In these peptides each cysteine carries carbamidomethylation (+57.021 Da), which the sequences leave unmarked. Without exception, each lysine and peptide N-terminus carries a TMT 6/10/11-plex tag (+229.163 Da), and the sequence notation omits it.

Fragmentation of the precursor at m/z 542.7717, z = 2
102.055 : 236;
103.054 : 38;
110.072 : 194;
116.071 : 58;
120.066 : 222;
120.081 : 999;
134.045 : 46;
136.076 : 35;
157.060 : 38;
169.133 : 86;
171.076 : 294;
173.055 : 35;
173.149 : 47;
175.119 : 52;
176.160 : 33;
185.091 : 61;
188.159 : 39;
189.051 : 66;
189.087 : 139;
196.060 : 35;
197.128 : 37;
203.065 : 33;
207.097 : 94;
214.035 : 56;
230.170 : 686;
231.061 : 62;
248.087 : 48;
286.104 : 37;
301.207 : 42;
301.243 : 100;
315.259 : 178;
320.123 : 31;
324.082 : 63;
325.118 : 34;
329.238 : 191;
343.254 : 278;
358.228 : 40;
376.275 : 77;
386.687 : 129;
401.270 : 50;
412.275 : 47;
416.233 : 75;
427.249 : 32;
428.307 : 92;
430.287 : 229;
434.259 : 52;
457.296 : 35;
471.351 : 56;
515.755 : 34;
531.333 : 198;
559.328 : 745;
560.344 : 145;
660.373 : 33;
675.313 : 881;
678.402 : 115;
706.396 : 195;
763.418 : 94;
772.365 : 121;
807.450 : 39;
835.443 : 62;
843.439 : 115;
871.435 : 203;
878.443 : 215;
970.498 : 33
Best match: ISEFGDST
Estimated confidence: 0.99
Modified residues: only the fixed ones
Elemental formula: C44[13C]4H74N9[15N]O18
Monoisotopic mass: 1083.5287 Da
Precursor mass error: +0.1 ppm
Backbone bonds with an ion: 7 of 7
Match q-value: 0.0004
Protein's organism: Equus caballus
Peptide ends: one end was not made by the enzyme
Residues whose order the peaks leave open: none
Assignments:
102.055 : 236 <y1-H2O>;
103.054 : 38 <?>;
110.072 : 194 <?>;
116.071 : 58 <?>;
120.066 : 222 <y1>;
120.081 : 999 <immonium F>;
134.045 : 46 <?>;
136.076 : 35 <?>;
157.060 : 38 <?>;
169.133 : 86 <?>;
171.076 : 294 <?>;
173.055 : 35 <internal-GD>;
173.149 : 47 <?>;
175.119 : 52 <?>;
176.160 : 33 <?>;
185.091 : 61 <?>;
188.159 : 39 <?>;
189.051 : 66 <?>;
189.087 : 139 <y2-H2O>;
196.060 : 35 <?>;
197.128 : 37 <?>;
203.065 : 33 <internal-DS>;
207.097 : 94 <y2>;
214.035 : 56 <?>;
230.170 : 686 <tag ion>;
231.061 : 62 <?>;
248.087 : 48 <?>;
286.104 : 37 <?>;
301.207 : 42 <?>;
301.243 : 100 <?>;
315.259 : 178 <a1>;
320.123 : 31 <internal-FGD>;
324.082 : 63 <?>;
325.118 : 34 <?>;
329.238 : 191 <?>;
343.254 : 278 <b1>;
358.228 : 40 <?>;
376.275 : 77 <?>;
386.687 : 129 <?>;
401.270 : 50 <?>;
412.275 : 47 <b2-H2O>;
416.233 : 75 <?>;
427.249 : 32 <?>;
428.307 : 92 <?>;
430.287 : 229 <b2>;
434.259 : 52 <?>;
457.296 : 35 <?>;
471.351 : 56 <?>;
515.755 : 34 <?>;
531.333 : 198 <a3>;
559.328 : 745 <b3>;
560.344 : 145 <?>;
660.373 : 33 <?>;
675.313 : 881 <?>;
678.402 : 115 <a4>;
706.396 : 195 <b4>;
763.418 : 94 <b5>;
772.365 : 121 <?>;
807.450 : 39 <?>;
835.443 : 62 <?>;
843.439 : 115 <?>;
871.435 : 203 <?>;
878.443 : 215 <b6>;
970.498 : 33 <?>

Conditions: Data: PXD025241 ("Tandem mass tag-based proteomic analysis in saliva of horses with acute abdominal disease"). The sample under study is from Equus caballus. Sample details: material: saliva; mixed conditions: acute abdominal disease and healthy horses with pooled internal standard. Protease used: trypsin. The mass spectrometer was Q Exactive Plus.